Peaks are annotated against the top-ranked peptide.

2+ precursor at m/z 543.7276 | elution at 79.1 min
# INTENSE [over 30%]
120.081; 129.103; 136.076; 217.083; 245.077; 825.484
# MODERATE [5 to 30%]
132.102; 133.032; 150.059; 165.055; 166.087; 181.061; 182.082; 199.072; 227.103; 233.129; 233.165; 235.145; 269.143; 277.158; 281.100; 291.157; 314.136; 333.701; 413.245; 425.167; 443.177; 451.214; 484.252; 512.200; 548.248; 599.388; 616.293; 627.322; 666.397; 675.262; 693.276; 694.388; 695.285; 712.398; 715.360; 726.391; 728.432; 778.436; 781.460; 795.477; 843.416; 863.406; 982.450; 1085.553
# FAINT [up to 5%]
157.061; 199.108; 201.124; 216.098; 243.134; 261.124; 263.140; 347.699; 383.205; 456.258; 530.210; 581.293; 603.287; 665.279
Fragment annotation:
136.08 immonium Y
150.06 y1
233.13 a2
261.12 b2
281.10 y2
314.14 int PES
443.18 int PESE
530.21 int PESES
665.28 a6
675.26 b6-H2O
693.28 b6
Candidate: YPESESIMM [95%]
Calculated monoisotopic mass: 1085.4409 Da
Error: -0.3 ppm
Explained intensity: 23%
Cleavages seen: 4 of 8
Residues the ladder does not order: Y1-P2, E3-S6

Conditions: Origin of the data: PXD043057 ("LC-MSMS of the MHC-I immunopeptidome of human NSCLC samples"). Taxon: Homo sapiens. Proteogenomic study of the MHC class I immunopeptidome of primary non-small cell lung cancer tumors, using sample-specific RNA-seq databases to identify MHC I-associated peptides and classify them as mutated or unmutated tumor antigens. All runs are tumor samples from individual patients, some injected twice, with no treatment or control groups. Conditions of this sample: material: lung tumor tissue; clinical group: non-small cell lung carcinoma; extract: MHC class I immunoprecipitation (W6/32), eluted peptides. Take into account that no protease digestion was applied to these peptides. Spectra were acquired on orbitrap.